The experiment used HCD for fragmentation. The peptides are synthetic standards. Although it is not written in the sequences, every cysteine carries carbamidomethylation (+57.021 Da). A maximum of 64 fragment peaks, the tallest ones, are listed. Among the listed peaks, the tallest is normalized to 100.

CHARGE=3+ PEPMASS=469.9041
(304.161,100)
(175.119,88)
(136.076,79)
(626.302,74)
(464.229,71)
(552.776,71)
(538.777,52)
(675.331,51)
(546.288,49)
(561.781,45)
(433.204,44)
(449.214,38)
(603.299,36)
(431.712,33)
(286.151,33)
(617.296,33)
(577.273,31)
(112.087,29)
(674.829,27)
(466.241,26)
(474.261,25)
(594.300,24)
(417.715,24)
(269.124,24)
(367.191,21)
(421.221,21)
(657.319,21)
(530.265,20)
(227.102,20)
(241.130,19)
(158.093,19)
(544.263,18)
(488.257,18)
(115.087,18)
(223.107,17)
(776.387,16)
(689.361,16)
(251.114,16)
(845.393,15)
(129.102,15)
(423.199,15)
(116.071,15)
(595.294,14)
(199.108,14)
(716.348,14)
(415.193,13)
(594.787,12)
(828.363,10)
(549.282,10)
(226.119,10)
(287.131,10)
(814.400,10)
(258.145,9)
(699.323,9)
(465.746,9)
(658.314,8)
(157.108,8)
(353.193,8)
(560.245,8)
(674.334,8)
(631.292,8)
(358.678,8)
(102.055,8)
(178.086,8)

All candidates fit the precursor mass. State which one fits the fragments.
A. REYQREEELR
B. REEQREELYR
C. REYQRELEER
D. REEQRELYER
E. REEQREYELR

It is C, REYQRELEER. The number of matched b and y ions is 11 for A, 6 for B, 15 for C, 8 for D and 6 for E.

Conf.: near certain
Marked peaks: 175.119 y1+ | 304.161 y2+ | 433.204 y3+ | 546.288 y4+ | 675.331 y5+ | 561.781 y8++ | 626.302 y9++ | 286.151 b2+ | 449.214 b3+ | 577.273 b4+ | 367.191 b5++ | 431.712 b6++ | 488.257 b7++ | 552.776 b8++ | 617.296 b9++ | 157.108 y1-H2O+ | 158.093 y1-NH3+ | 415.193 y3-H2O+ | 657.319 y5-H2O+ | 814.400 y6-NH3+ | 269.124 b2-NH3+ | 560.245 b4-NH3+ | 716.348 b5-NH3+ | 358.678 b5-NH3++ | 845.393 b6-NH3+ | 423.199 b6-NH3++ | 544.263 b8-NH3++ | 421.221 a3+ | 464.229 precursor-NH3+++ | 102.055 imm E | 112.087 imm R-NH3 | 136.076 imm Y